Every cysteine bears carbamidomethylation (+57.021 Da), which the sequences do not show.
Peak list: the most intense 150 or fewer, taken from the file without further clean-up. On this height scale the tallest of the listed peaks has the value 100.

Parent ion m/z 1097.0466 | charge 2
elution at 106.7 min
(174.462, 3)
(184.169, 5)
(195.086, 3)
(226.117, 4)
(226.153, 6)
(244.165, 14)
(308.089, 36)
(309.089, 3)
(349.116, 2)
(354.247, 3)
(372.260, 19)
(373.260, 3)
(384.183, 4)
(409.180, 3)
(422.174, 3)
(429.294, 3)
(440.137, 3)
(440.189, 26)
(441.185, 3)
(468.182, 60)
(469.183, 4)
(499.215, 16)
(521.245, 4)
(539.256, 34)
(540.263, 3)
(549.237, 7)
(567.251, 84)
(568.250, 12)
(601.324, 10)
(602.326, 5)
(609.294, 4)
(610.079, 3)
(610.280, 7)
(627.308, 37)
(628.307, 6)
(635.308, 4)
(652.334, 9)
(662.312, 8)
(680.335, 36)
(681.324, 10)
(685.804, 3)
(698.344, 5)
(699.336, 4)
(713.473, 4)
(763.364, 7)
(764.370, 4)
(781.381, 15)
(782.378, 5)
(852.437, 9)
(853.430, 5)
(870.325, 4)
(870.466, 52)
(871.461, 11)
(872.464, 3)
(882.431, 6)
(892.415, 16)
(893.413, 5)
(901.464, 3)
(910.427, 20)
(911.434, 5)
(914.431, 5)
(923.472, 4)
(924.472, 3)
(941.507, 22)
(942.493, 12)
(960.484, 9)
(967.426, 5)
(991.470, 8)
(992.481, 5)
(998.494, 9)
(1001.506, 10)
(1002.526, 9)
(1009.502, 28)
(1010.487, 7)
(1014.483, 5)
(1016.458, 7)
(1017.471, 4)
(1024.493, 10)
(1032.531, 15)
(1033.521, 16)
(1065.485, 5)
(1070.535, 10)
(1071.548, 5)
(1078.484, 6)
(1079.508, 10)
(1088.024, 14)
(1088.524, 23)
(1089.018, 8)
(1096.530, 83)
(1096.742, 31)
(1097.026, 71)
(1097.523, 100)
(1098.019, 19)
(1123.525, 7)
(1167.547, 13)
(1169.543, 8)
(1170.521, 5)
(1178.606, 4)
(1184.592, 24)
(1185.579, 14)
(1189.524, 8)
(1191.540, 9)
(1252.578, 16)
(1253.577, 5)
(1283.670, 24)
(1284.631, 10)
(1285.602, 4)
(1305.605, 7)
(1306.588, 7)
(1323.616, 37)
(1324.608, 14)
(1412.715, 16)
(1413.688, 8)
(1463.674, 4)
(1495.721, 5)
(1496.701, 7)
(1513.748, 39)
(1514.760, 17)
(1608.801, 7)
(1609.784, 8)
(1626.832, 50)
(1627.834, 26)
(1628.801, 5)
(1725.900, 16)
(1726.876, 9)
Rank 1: ASDGHVLTEVNEAPTANDKPK (confidence 99%)
PTMs: none
Share of listed intensity explained: 56%
Bonds covered: 13 of 20
Protein: Transporter (slc6a1b, Q5U3E5)
Residues: 8-28
Taxon: Danio rerio
Precursor neutral mass: 2192.079 Da
Residues the ladder does not order: A1-D3, G4-H5, P14-A16, N17-D18, P20-K21
Peak assignments: int GH (195.09) | y2-H2O (226.15) | y2 (244.17) | y3-H2O (354.25) | y3 (372.26) | y3 isotope (373.26) | int DGHV (409.18) | a5 (440.19) | b5 (468.18) | b5 isotope (469.18) | int PTAND (499.22) | a6 (539.26) | a6 isotope (540.26) | b6-H2O (549.24) | b6 (567.25) | b6 isotope (568.25) | y5 (601.32) | y5 isotope (602.33) | int PTANDK (627.31) | int PTANDK isotope (628.31) | b13++ (662.31) | b7 (680.34) | y13-NH3++ (698.34) | b8-H2O (763.36) | b8-H2O isotope (764.37) | b8 (781.38) | b8 isotope (782.38) | y8-NH3 (853.43) | y8 (870.47) | a9 (882.43) | b9-H2O (892.42) | b9-H2O isotope (893.41) | b9 (910.43) | b9 isotope (911.43) | y17-NH3++ (923.47) | y9 (941.51) | y18++ (960.48) | b10 (1009.50) | y10 (1070.54) | y10 isotope (1071.55) | prec-H2O++ (1088.02) | prec-NH3++ (1088.52) | prec-NH3++ isotope (1089.02) | b11 (1123.53) | y11 (1184.59) | b12 (1252.58) | b12 isotope (1253.58) | y12 (1283.67) | b13-H2O (1305.61) | b13-NH3 (1306.59) | b13 (1323.62) | y13 (1412.72) | y14-H2O (1495.72) | y14 (1513.75) | y14 isotope (1514.76) | y15 (1626.83) | y15 isotope (1627.83) | y16 (1725.90)

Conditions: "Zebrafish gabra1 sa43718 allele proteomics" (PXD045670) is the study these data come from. Material from Danio rerio was analysed. The sample: material: whole brain homogenate. The digesting enzyme was trypsin. Data were collected on Q Exactive.